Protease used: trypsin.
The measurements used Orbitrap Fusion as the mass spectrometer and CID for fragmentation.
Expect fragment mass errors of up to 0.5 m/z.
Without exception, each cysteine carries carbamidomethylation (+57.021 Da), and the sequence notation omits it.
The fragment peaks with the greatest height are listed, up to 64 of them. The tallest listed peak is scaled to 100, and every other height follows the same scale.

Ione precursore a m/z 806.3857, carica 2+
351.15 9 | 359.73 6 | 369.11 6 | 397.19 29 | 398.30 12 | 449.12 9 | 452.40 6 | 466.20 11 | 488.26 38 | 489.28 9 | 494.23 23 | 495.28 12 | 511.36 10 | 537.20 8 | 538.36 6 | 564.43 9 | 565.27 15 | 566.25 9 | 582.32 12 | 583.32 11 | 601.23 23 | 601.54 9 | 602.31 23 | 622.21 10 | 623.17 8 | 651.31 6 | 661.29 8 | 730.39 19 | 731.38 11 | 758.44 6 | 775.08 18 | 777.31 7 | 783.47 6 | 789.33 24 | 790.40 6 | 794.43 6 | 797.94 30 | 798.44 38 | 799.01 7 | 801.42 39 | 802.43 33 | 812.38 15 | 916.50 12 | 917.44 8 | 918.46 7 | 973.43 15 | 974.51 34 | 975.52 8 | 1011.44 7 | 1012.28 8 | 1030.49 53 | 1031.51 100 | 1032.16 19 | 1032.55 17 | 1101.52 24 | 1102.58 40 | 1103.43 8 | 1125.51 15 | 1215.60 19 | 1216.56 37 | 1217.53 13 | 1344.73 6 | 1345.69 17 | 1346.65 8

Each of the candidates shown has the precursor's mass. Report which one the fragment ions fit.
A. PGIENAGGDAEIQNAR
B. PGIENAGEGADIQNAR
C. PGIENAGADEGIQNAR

PGIENAGGDAEIQNAR, listed as A. b and y ions matched: 15 for A, 12 for B and 12 for C.

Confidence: very high, 99%
Explained peaks: 488.26 y4, 601.23 y5 +I, 730.39 y6 +E, 801.42 y7 +A, 916.50 y8 +D, 973.43 y9 +G, 1030.49 y10 +G, 1101.52 y11 +A, 1215.60 y12 +N, 1344.73 y13 +E, 397.19 b4, 511.36 b5 +N, 582.32 b6 +A, 1011.44 b11, 494.23 b5-NH3, 564.43 b6-H2O, 565.27 b6-NH3, 622.21 b7-NH3, 794.43 b9-NH3, 369.11 a4, 489.28 y4 isotope, 731.38 y6 isotope, 917.44 y8 isotope